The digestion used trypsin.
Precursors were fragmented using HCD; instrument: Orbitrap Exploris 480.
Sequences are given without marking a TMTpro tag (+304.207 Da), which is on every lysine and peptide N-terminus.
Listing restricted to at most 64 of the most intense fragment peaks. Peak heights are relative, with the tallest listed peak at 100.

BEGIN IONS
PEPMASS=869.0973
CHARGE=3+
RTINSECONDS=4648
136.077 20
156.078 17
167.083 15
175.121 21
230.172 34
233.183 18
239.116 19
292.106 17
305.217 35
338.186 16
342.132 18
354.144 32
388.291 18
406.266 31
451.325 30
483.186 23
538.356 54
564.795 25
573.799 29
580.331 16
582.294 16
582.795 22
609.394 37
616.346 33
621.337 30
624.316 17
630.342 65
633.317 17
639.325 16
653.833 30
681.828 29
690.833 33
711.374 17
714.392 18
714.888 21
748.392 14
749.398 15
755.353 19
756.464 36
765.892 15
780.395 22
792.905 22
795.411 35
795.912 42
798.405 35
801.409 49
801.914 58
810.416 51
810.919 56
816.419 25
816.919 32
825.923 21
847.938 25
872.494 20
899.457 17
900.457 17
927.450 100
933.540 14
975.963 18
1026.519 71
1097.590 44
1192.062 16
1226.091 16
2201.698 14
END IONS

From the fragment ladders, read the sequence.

Precursor (3+) at m/z 869.0973: neutral mass 2604.270 Da.

With water plus a proton (19.018) as the starting point, the y ladder from the C-terminus reads:
y1 451.325: +432.307 = K(+304.21)
y2 538.356: +87.031 = S
y3 609.394: +71.038 = A
y4 756.464: +147.070 = F
y? 1097.590: +341.126 = a gap that this step does not resolve
Remaining mass between the last y ion and MH+: 1507.69 = a gap that this step does not resolve

Here is the b series, read from the N-terminus and starting from a proton (1.007):
b1 406.266: +405.259 = T with the terminal +304.21
b3 580.331: +174.065 = a mass that would fit A + C, or S + S
b4 711.374: +131.043 = M
b5 798.405: +87.031 = S
b6 927.450: +129.045 = E
b7 1026.519: +99.069 = V

The complement of y 1097.590 lies 482.18 from b 1026.519: a gap that this step does not resolve

Putting the steps together: T<174.065>MSEV<482.18><341.126>FASK. This is not a full sequence.

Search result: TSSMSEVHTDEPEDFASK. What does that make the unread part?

Gap 174.065 -> SS (174.064)
Gap 482.18 -> HTDE (482.176)
Gap 341.126 -> PED (341.122)
The whole peptide comes to 2604.251 Da, against 2604.270 measured.

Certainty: almost certain
Peak assignments: 927.45 [b6] | 1026.52 [b7] | 538.36 [y2] | 1097.59 [y7] | 609.39 [y3] | 756.46 [y4] | 305.22 [cleaved tag] | 798.41 [b5] | 354.14 [int(HTD)] | 406.27 [b1] | 451.33 [y1] | 483.19 [int(HTDE)] | 582.80 [b8++ iso1] | 780.40 [b5-H2O] | 342.13 [int(DEP)] | 900.46 [a6 iso1] | 899.46 [a6] | 711.37 [b4] | 582.29 [b8++] | 580.33 [b3] | 338.19 [int(VHT)]